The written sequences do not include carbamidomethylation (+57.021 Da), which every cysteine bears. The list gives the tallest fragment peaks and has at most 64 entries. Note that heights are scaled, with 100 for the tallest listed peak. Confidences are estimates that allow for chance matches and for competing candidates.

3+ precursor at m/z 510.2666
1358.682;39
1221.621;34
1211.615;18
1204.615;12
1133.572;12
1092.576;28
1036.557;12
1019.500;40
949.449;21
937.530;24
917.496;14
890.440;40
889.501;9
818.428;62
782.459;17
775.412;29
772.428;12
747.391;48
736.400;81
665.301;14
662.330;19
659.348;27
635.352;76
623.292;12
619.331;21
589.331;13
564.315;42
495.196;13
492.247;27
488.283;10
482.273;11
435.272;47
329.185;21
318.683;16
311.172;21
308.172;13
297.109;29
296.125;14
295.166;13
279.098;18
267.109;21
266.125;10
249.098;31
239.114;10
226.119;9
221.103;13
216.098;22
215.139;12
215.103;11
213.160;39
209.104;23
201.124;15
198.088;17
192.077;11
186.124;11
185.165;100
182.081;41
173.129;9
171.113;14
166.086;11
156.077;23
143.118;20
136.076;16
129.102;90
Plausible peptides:
1. VAHENGGKTAEIRF: confident, 99%
Precursor error: -0.9 ppm; Neutral mass: 1527.778 Da; Order not fixed by the main ion series: V1-A2, N5-G7, I12-R13
Annotated peaks:
m/z 143.118: a2
m/z 166.086: y1
m/z 171.113: b2
m/z 308.172: b3
m/z 435.272: y3
m/z 564.315: y4
m/z 635.352: y5
m/z 665.301: b7
m/z 736.400: y6
m/z 1092.576: y10
m/z 1221.621: y11
m/z 1358.682: y12

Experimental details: The material is from Caenorhabditis elegans. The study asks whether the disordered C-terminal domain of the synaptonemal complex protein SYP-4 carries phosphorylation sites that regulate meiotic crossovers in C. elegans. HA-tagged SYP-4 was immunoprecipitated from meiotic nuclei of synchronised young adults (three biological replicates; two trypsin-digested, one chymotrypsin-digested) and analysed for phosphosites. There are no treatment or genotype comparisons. Sample details: strain: syp-4::ha(ie29); gfp::cosa-1(meIs8); genotype: HA-tagged SYP-4, GFP-tagged COSA-1; material: meiotic nuclei from germline; time: young adult (48 hours after L1); medium: peptone-enriched nematode growth medium with E. coli OP50; treatment: bait: anti-HA antibody (SYP-4::HA); extract: anti-HA immunoprecipitation, in-gel digestion. The protein sample was treated with chymotrypsin for digestion.